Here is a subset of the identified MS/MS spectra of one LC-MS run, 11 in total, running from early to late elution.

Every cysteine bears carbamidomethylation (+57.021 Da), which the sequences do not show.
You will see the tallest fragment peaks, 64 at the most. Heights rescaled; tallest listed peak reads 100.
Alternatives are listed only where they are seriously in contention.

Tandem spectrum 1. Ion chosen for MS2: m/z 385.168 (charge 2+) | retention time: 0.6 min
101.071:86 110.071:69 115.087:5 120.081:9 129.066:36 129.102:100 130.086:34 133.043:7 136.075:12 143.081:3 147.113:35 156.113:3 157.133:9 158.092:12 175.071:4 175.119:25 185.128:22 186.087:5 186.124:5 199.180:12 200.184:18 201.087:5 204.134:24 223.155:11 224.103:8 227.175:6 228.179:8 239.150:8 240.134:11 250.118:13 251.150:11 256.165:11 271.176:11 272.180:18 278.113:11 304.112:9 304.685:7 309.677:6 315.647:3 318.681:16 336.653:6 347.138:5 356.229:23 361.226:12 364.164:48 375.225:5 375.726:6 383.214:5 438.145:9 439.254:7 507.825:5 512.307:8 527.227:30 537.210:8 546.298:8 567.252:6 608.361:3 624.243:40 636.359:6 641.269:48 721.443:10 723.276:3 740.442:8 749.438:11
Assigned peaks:
129.102 y_1-H2O
101.071 a_2
641.269 y_5
364.164 y_3
624.243 y_5-NH3
129.066 b_2
147.113 y_1
130.086 y_1-NH3
527.227 y_4
204.134 y_2
136.075 imm. Y
438.145 NYC internal
133.043 imm. C(cam)
347.138 y_3-NH3
186.124 y_2-H2O
Rank 1: GANYCGK
Estimated confidence: confident
Alternative assignments: nothing close
Molecular formula: C31H48N10O11S; Explained intensity: 51%; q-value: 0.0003

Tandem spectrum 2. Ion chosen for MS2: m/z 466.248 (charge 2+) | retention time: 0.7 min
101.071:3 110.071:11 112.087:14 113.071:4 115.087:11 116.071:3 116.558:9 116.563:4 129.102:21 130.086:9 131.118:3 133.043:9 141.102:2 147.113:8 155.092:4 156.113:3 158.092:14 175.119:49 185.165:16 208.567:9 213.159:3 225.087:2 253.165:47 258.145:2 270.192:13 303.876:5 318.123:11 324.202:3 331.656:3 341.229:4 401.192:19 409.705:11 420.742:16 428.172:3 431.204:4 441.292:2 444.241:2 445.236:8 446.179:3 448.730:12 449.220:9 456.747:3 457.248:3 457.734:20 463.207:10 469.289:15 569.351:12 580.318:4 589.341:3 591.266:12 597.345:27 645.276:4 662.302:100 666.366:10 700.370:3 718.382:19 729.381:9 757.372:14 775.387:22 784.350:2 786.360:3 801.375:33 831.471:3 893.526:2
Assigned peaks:
662.302 y_5
175.119 y_1
253.165 b_2-NH3
801.375 y_6-NH3
597.345 b_5
457.734 precursor-NH3^2
401.192 y_6-NH3^2
469.289 b_4
757.372 b_6
112.087 imm. R-NH3
158.092 y_1-NH3
270.192 b_2
569.351 a_5
591.266 y_4
409.705 y_6^2
318.123 y_2-NH3
463.207 y_3
133.043 imm. C(cam)
729.381 a_6
580.318 b_5-NH3
645.276 y_5-NH3
341.229 b_3
324.202 b_3-NH3
446.179 y_3-NH3
101.071 imm. Q
331.656 y_5^2
441.292 a_4
Rank 1: LRAQQCR
Estimated confidence: confident
Alternative assignments: nothing close
Molecular formula: C36H66N16O11S; Explained intensity: 64%; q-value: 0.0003

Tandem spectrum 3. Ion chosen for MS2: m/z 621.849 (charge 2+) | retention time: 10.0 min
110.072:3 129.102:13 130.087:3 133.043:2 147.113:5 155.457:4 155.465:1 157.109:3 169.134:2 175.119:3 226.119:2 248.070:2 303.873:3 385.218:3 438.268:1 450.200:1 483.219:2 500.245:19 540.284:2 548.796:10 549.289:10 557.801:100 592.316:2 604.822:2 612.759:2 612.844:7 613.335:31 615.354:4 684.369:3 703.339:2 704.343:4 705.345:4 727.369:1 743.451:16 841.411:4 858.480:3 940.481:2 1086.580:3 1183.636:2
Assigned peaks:
613.335 precursor-NH3^2
500.245 b_4
743.451 y_6
129.102 y_1-H2O
548.796 b_9^2
612.844 precursor-H2O^2
147.113 y_1
841.411 b_7
385.218 b_3
858.480 y_7
130.087 y_1-NH3
1086.580 y_9
940.481 b_8
483.219 b_4-NH3
540.284 b_9-NH3^2
727.369 b_6
Rank 1: RVEDQVNVRK
Estimated confidence: confident
Alternative assignments: nothing close
Molecular formula: C51H91N19O17; Explained intensity: 43%; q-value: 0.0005

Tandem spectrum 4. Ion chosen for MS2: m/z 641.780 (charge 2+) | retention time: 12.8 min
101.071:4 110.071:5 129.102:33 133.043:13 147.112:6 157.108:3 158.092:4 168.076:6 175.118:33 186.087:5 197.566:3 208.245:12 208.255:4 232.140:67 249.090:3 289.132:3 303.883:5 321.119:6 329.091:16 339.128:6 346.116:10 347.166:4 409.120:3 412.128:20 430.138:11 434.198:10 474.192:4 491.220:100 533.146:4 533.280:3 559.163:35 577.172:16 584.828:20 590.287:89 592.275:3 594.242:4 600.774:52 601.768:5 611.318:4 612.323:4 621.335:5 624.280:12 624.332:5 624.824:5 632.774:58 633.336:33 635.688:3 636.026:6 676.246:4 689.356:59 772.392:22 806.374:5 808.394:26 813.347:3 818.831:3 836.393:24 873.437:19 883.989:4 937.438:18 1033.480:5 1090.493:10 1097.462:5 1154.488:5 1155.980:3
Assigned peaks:
491.220 y_5
590.287 y_6
232.140 y_2
689.356 y_7
632.774 precursor-H2O^2
175.118 y_1
836.393 y_8
772.392 y_8-CH4SO
873.437 y_9-CH4SO
937.438 y_9
329.091 b_3-NH3
577.172 b_5-NH3
133.043 imm. C(cam)
430.138 b_4-NH3
346.116 b_3
1090.493 y_11-CH4SO
434.198 y_4
168.076 b_2-H2O
1097.462 y_10
186.087 b_2
1154.488 y_11
474.192 y_5-NH3
347.166 y_3
101.071 a_1
158.092 a_2
676.246 b_6-NH3
157.108 y_1-H2O
409.120 CTM(ox) internal
249.090 TM(ox) internal
Rank 1: QGCTM(ox)VVGSDGR
Estimated confidence: confident
Alternative assignments: nothing close
Molecular formula: C48H83N17O20S2; Explained intensity: 64%; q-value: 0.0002

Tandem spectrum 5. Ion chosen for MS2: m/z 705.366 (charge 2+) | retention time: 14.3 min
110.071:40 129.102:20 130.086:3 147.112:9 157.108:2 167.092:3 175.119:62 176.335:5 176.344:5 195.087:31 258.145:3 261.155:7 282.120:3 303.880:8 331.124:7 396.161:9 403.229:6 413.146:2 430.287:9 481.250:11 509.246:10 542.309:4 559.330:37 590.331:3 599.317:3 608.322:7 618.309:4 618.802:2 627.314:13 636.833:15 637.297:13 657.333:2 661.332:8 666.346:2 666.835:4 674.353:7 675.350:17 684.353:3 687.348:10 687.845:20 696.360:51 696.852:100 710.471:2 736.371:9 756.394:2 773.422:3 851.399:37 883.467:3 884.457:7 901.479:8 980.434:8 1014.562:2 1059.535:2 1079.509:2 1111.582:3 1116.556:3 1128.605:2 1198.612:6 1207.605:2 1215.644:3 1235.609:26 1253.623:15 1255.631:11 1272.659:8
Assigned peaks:
696.852 precursor-NH3^2
175.119 y_1
696.360 precursor-H2O^2
110.071 imm. H
851.399 b_8
559.330 y_4
195.087 b_2
1235.609 b_11
636.833 y_11^2
637.297 b_6
481.250 a_5
1255.631 y_11-NH3
509.246 b_5
430.287 y_3
736.371 b_7
396.161 b_4
980.434 b_9
1272.659 y_11
901.479 y_7
608.322 y_10^2
674.353 y_5
884.457 y_7-NH3
1198.612 y_10-NH3
542.309 y_4-NH3
618.309 b_11^2
1111.582 y_9-NH3
773.422 y_6
167.092 a_2
282.120 b_3
883.467 y_7-H2O
1215.644 y_10
599.317 y_10-H2O^2
657.333 y_5-NH3
1079.509 b_10
1207.605 a_11
157.108 y_1-H2O
1128.605 y_9
756.394 y_6-NH3
1014.562 y_8
Rank 1: HGSNIQVDEVRR
Estimated confidence: confident
Alternative assignments: nothing close
Molecular formula: C57H96N22O20; Explained intensity: 76%; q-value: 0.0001

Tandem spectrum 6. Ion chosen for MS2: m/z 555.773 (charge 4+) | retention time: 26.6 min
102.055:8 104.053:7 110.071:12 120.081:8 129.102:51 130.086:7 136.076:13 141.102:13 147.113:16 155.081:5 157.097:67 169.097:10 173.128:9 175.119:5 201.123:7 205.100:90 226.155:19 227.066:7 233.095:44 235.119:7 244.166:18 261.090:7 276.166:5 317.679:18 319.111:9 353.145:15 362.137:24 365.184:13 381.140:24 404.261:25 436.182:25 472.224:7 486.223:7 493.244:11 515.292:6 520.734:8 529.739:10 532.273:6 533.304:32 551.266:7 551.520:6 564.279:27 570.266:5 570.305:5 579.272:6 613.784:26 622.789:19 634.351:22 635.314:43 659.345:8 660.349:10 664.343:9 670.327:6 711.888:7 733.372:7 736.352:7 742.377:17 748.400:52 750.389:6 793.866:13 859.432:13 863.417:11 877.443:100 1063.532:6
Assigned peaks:
129.102 y_1-H2O
533.304 y_4
613.784 b_12-H2O^2
404.261 y_3
381.140 b_4
634.351 y_5
622.789 b_12^2
317.679 y_5^2
742.377 y_13^2
147.113 y_1
353.145 a_4
793.866 b_15^2
110.071 imm. H
863.417 y_7
529.739 b_10^2
520.734 b_10-H2O^2
102.055 imm. E
736.352 b_14^2
733.372 y_13-H2O^2
130.086 y_1-NH3
104.053 imm. M
551.266 precursor-H2O^4
486.223 b_9^2
227.066 b_2
551.520 precursor-NH3^4
532.273 y_9^2
579.272 b_11^2
515.292 y_4-H2O
670.327 b_13-H2O^2
1063.532 y_9
570.266 b_11-H2O^2
570.305 y_15^3
Rank 1: (pyro)-QDGPMPKPHSVSLNDTETRK
Estimated confidence: confident
Alternative assignments: nothing close
Molecular formula: C93H150N28O33S; Explained intensity: 38%; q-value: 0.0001

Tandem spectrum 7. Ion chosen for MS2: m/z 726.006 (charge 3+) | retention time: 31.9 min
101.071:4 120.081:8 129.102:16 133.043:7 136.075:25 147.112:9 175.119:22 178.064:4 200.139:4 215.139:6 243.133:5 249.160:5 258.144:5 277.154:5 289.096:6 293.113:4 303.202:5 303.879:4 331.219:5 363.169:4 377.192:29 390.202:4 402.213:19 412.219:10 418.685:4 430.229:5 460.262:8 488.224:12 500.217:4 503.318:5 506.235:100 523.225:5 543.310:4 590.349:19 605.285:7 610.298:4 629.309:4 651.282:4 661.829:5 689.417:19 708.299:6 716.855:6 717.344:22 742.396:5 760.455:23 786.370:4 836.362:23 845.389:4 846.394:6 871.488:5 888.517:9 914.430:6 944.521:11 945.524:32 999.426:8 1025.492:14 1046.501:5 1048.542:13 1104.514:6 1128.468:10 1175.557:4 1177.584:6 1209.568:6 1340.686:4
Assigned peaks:
136.075 imm. Y
760.455 y_8
836.362 b_8
689.417 y_7
590.349 y_6
129.102 y_1-H2O
1048.542 y_10
1128.468 b_10
147.112 y_1
888.517 y_9
999.426 b_9
133.043 imm. C(cam)
1177.584 y_11
708.299 b_7
871.488 y_9-NH3
523.225 b_5
503.318 y_5
258.144 AVS internal
303.202 y_3
661.829 y_12-H2O^2
101.071 imm. Q
418.685 b_8^2
651.282 b_6
500.217 b_9^2
Rank 1: AAQHDQGQYECQAVSSLGVK
Estimated confidence: confident
Alternative assignments: nothing close
Molecular formula: C90H142N28O33S; Explained intensity: 36%; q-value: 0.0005

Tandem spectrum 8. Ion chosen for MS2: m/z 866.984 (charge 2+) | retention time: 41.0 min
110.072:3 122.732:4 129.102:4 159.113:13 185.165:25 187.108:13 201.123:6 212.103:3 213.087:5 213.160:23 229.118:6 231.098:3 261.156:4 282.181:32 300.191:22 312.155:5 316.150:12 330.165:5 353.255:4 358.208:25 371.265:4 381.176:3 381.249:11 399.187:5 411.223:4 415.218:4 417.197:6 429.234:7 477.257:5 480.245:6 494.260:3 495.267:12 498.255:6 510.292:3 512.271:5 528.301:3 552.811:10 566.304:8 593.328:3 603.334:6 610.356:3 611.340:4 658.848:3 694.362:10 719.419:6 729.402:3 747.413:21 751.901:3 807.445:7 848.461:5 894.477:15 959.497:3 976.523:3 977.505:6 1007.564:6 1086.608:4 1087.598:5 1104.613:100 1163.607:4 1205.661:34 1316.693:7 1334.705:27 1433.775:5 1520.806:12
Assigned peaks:
1104.613 y_10
1205.661 y_11
282.181 b_3-H2O
1334.705 y_12
358.208 y_3
185.165 a_2
213.160 b_2
300.191 b_3
894.477 y_8
159.113 SV-CO internal
187.108 SV internal
1520.806 y_14
316.150 SVE internal
495.267 y_4
381.249 b_4-H2O
552.811 y_10^2
694.362 y_6
566.304 y_5
1316.693 y_12-H2O
429.234 LSVE internal
807.445 y_7
603.334 y_11^2
201.123 LS internal
229.118 VE internal
1007.564 y_9
417.197 SVET internal
330.165 VET internal
477.257 y_4-H2O
1433.775 y_13
312.155 VET-H2O internal
213.087 ET-H2O internal
1087.598 y_10-NH3
611.340 b_6-H2O
1086.608 y_10-H2O
261.156 y_2
129.102 y_1-H2O
528.301 b_5
231.098 ET internal
658.848 y_12-H2O^2
510.292 b_5-H2O
110.072 imm. H
610.356 PLSIQA internal
751.901 y_14-H2O^2
212.103 PN internal
Rank 1: VLSVETPLSIQAHPNK
Estimated confidence: confident
Alternative assignments: nothing close
Molecular formula: C77H129N21O24; Explained intensity: 83%; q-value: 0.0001

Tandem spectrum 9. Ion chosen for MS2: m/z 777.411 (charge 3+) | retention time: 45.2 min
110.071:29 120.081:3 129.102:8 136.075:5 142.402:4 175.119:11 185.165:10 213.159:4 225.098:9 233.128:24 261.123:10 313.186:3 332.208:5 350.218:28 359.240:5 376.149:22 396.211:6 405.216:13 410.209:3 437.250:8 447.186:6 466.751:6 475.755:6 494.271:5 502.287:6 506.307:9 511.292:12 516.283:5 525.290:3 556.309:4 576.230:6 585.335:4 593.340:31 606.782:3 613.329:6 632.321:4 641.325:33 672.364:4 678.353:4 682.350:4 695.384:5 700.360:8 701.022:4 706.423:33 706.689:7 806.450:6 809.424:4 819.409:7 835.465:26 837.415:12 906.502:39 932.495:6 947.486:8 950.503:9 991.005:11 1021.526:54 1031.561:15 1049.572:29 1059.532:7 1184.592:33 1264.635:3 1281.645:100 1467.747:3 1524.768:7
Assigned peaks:
1281.645 y_11
1021.526 y_9
906.502 y_8
706.423 y_6
641.325 y_11^2
1184.592 y_10
593.340 y_5
110.071 imm. H
1049.572 b_11
350.218 b_3
835.465 y_7
233.128 PY-CO internal
376.149 PYD internal
1031.561 b_11-H2O
175.119 y_1
991.005 y_19^2
185.165 a_2
261.123 PY internal
950.503 b_10
506.307 y_4
225.098 HS internal
947.486 y_18^2
437.250 b_4
1524.768 y_14
706.689 y_20^3
1059.532 y_20^2
475.755 b_10^2
466.751 b_10-H2O^2
932.495 b_10-H2O
806.450 b_8
447.186 PYDA internal
576.230 PYDAE internal
494.271 b_5
332.208 b_3-H2O
136.075 imm. Y
516.283 b_11-H2O^2
359.240 y_3
682.350 y_12-NH3^2
632.321 y_11-H2O^2
556.309 PSKGSV internal
213.159 b_2
678.353 b_7
120.081 imm. F
525.290 b_11^2
1467.747 y_13
313.186 PSK internal
Rank 1: LVHSGPSKGSVPYDAELSFALR
Estimated confidence: confident
Alternative assignments: nothing close
Molecular formula: C105H164N28O32; Explained intensity: 86%; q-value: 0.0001

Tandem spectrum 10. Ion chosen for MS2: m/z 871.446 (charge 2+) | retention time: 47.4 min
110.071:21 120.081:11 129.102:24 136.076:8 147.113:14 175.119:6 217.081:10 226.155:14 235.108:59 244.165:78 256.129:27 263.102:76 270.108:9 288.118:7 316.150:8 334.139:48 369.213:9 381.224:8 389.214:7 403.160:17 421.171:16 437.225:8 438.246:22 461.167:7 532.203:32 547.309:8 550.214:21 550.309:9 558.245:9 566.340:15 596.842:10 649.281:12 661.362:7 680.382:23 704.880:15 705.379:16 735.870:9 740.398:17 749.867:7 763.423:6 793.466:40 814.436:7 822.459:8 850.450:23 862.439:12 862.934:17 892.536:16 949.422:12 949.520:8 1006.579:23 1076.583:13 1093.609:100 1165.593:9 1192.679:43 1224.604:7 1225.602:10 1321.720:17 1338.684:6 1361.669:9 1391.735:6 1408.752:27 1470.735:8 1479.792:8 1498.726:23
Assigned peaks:
1093.609 y_10
244.165 y_2
263.102 b_2
235.108 a_2
334.139 b_3
1192.679 y_11
793.466 y_7
532.203 b_5-H2O
1408.752 y_13
129.102 y_1-H2O
1006.579 y_9
680.382 y_6
1498.726 b_14
438.246 y_4
550.214 b_5
110.071 imm. H
403.160 b_4-H2O
1321.720 y_12
740.398 y_14^2
862.934 precursor-NH3^2
892.536 y_8
421.171 b_4
705.379 y_13^2 isotope
566.340 y_5
704.880 y_13^2
147.113 y_1
226.155 y_2-H2O
1076.583 y_10-NH3
649.281 b_6
862.439 precursor-H2O^2
949.422 b_9
120.081 imm. F
217.081 SE internal
596.842 y_11^2
270.108 ASE-H2O internal
1361.669 b_13
381.224 y_3
316.150 SEV internal
1479.792 y_14
547.309 y_10^2
437.225 NKGH internal
1470.735 a_14
288.118 ASE internal
661.362 y_12^2
749.867 b_14^2
1391.735 y_13-NH3
Rank 1: DFASEVSNVLNKGHPK
Estimated confidence: confident
Alternative assignments: nothing close
Molecular formula: C76H120N22O25; Explained intensity: 85%; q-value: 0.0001

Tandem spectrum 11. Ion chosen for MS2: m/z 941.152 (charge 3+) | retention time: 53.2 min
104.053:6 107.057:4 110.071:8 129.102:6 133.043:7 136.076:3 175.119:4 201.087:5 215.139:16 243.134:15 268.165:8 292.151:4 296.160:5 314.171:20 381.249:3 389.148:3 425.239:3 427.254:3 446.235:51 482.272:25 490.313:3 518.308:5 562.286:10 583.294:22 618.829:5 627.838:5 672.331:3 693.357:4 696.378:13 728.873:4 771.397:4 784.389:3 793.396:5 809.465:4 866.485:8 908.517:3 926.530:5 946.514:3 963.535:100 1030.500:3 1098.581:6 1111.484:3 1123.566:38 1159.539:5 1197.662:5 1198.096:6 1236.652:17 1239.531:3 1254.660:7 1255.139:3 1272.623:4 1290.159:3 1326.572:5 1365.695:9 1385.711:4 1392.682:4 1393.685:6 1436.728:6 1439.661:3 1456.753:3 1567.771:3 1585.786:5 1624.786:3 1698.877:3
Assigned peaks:
963.535 y_9
446.235 y_4
1123.566 y_10
482.272 y_9^2
583.294 y_5
314.171 b_3
1236.652 y_11
215.139 a_2
243.134 b_2
696.378 y_6
562.286 y_10^2
1365.695 y_12
866.485 y_8
110.071 imm. H
268.165 PGL internal
133.043 imm. C(cam)
1254.660 b_13
104.053 imm. M
1098.581 b_11
1198.096 y_23^2
1436.728 y_13
926.530 b_9
618.829 y_11^2
201.087 AE internal
296.160 b_3-H2O
518.308 PGLLH internal
627.838 b_13^2
1585.786 b_16
793.396 b_16^2
175.119 y_1
292.151 y_5^2
693.357 b_14^2
728.873 b_15^2
809.465 y_7
1385.711 b_14
381.249 PGLL internal
427.254 b_4
784.389 y_14^2
1290.159 y_25^2
946.514 y_9-NH3
1624.786 y_15
1456.753 b_15
1698.877 b_17
908.517 b_9-H2O
389.148 GMAE internal
1567.771 y_14
Rank 1: ELALGSNKLGDVGMAELCPGLLHPSSR
Estimated confidence: confident
Alternative assignments: nothing close
Molecular formula: C120H201N35O39S2; Explained intensity: 88%; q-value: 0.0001

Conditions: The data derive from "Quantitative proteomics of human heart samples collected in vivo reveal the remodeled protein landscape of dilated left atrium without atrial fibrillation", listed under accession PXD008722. Organism of origin: Homo sapiens. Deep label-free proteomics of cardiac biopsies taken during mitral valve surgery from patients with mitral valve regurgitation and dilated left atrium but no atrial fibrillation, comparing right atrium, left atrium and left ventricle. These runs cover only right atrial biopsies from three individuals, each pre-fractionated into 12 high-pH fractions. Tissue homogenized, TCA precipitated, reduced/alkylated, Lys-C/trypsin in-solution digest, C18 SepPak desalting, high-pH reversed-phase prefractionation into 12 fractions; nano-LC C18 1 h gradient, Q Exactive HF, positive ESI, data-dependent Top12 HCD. The sample: material: right atrium biopsy; clinical group: mitral valve regurgitation; fraction: 4. Peptides were generated by digestion with trypsin. For these spectra the fragmentation method was HCD.